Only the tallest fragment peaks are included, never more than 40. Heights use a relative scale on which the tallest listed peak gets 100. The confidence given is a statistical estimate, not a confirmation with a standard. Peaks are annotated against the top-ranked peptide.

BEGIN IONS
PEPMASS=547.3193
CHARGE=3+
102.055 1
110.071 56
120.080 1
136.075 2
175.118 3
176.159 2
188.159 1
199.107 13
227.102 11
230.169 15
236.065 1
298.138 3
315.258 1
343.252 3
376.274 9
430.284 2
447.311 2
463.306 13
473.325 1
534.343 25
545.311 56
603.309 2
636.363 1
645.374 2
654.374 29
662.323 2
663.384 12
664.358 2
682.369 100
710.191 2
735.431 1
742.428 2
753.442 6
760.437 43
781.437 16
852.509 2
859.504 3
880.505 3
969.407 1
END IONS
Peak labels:
376.274  y1
463.306  y2
534.343  y3
663.384  y4
760.437  y5
859.504  y6
343.252  b1
430.284  b2
545.311  b3
682.369  b4
781.437  b5
880.505  b6
645.374  y4-H2O
742.428  y5-H2O
664.358  b4-H2O
315.258  a1
654.374  a4
753.442  a5
852.509  a6
199.107  int(PE-CO)
227.102  int(PE)
298.138  int(PEA)
102.055  immonium E
110.071  immonium H
230.169  cleaved tag
ID: [+229.1629]-ISDHVVPEASK[+229.1629] [0.99]
Elemental formula: C67[13C]8H124N16[15N]2O22 | Monoisotopic mass: 1638.9347 Da | Intensity explained: 95% | Bonds covered: 10 of 10 | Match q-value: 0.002 | Source protein: PB1 domain-containing protein (NEMVEDRAFT_v1g243127, A7S631) | Position in protein: 233-243 | Observed mass: 1638.936 Da

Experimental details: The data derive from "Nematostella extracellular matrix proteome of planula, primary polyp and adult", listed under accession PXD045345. The analysed material came from Nematostella vectensis. The sample: material: decellularized mesoglea (extracellular matrix). The sample was digested using trypsin. Mass spectrometer: Q Exactive.